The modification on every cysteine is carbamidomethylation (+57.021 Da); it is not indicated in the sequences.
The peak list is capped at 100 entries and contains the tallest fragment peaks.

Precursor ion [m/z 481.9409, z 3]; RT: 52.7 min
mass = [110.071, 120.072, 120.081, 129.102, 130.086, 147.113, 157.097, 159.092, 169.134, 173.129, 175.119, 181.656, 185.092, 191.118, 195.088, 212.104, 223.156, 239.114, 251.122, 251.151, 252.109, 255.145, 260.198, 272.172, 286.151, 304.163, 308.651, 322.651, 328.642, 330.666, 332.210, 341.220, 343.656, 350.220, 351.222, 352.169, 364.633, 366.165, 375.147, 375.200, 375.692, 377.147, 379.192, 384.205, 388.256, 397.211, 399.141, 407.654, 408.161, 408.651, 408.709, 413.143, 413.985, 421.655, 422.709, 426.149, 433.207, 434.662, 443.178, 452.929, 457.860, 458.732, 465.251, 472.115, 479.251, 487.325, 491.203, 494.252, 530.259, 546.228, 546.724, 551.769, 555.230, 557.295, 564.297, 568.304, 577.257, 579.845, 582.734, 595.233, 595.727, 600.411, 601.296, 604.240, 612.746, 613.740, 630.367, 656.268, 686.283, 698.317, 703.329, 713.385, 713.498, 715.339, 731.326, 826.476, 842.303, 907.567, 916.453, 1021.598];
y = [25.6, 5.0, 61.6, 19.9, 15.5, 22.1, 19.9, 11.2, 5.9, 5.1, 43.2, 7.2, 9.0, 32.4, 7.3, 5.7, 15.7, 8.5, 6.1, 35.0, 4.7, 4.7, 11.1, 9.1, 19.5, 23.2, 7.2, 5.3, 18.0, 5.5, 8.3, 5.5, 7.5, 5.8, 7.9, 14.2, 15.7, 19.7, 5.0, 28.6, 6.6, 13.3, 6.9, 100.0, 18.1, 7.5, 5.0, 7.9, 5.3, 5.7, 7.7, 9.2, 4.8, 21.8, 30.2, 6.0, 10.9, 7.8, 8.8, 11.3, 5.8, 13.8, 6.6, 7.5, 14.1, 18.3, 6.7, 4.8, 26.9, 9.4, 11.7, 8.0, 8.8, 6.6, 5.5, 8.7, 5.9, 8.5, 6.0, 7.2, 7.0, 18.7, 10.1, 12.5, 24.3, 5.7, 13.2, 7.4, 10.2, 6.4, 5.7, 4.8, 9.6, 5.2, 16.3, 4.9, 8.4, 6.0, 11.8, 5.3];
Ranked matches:
1. SPTHNGHLLVGALK 0.99
Modified residues: none; Chemical formula: C64H106N20O18; Calculated mass: 1442.7994 Da; Error: +1.0 ppm; Matched intensity: 26%; From protein: Medium/long-chain-fatty-acid--CoA ligase FadD8 (fadD8, O06417); Location: 46-59; Taxon: Mycobacterium tuberculosis; Observed mass: 1442.801 Da
Matched peaks: 110.071 = imm(H), 129.102 = y1-H2O, 130.086 = y1-NH3, 147.113 = y1, 157.097 = a2, 185.092 = b2, 212.104 = b4 2+, 260.198 = y2, 341.220 = internal LVGA, 366.165 = b7 2+, 388.256 = y4, 422.709 = b8 2+, 452.929 = y13 3+, 479.251 = b9 2+, 487.325 = y5, 557.295 = b11 2+, 579.845 = y11 2+, 600.411 = y6, 630.367 = y12 2+, 703.329 = a7, 713.498 = y7, 731.326 = b7, 907.567 = y9

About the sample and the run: Sample from Mycobacterium tuberculosis H37Rv. Enzyme used for proteolysis: trypsin. Note that the instrument was Orbitrap Eclipse.